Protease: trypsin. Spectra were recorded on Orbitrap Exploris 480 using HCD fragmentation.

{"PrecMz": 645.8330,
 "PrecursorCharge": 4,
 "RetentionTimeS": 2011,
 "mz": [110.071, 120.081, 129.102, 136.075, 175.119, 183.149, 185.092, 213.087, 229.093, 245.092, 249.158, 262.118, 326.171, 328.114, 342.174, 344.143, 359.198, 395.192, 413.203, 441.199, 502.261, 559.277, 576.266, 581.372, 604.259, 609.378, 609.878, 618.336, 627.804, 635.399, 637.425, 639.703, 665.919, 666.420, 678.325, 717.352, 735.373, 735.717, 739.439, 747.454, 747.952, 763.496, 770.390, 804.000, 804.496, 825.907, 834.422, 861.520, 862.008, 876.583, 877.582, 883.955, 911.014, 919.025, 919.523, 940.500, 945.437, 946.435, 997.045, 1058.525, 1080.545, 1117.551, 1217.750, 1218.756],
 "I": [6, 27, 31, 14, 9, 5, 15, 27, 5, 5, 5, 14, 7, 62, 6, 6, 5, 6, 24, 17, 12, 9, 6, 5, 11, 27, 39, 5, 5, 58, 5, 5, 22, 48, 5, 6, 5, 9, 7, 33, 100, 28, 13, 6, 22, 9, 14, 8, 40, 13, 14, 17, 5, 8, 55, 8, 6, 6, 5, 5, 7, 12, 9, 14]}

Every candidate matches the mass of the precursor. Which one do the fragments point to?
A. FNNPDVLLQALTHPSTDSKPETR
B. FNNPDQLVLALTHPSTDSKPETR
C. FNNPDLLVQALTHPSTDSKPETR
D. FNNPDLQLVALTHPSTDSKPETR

It is C, FNNPDLLVQALTHPSTDSKPETR. In terms of matched b and y ions, the counts are 12 for A, 11 for B, 14 for C and 12 for D.

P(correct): 99%
Ions assigned: 110.071 [imm H], 120.081 [imm F], 175.119 [y1], 245.092 [b2-NH3], 262.118 [b2], 359.198 [y6 2+], 502.261 [y4], 559.277 [y10 2+], 627.804 [y11 2+], 678.325 [y12 2+], 735.717 [y20 3+], 770.390 [y14 2+], 825.907 [y15-NH3 2+], 834.422 [y15 2+], 883.955 [y16 2+], 940.500 [y17 2+], 997.045 [y18 2+], 1117.551 [y10]